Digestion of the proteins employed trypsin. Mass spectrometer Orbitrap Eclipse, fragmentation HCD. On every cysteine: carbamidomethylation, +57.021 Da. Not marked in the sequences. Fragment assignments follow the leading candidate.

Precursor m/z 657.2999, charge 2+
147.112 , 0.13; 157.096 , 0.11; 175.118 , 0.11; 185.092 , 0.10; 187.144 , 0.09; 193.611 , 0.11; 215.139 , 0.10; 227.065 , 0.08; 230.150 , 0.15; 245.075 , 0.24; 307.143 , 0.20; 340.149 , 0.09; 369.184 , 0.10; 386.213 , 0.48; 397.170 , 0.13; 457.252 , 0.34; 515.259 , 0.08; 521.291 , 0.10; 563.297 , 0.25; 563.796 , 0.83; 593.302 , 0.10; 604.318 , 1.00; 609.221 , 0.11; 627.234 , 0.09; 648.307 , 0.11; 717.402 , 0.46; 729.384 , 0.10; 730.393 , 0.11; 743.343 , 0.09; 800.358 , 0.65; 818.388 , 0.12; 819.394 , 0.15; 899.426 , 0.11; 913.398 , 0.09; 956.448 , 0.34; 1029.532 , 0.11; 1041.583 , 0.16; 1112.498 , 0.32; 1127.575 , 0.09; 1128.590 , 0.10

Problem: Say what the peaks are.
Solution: y1 = 147.112 | b2-H2O = 227.065 | b2 = 245.075 | y2 = 307.143 | b3-H2O = 340.149 | b4-H2O = 397.170 | y6 = 743.343 | y7 = 800.358 | y8 = 899.426 | y9 = 956.448

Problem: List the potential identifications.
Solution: EDIGVGSYSVCK
Confidence in the match: 0.99
Alternative assignments: none

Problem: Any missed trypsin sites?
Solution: Missed sites: 0.

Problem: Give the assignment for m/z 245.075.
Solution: m/z 245.075: b2, the first 2 residues (ED), charge 1+.

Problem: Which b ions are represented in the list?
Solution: b2.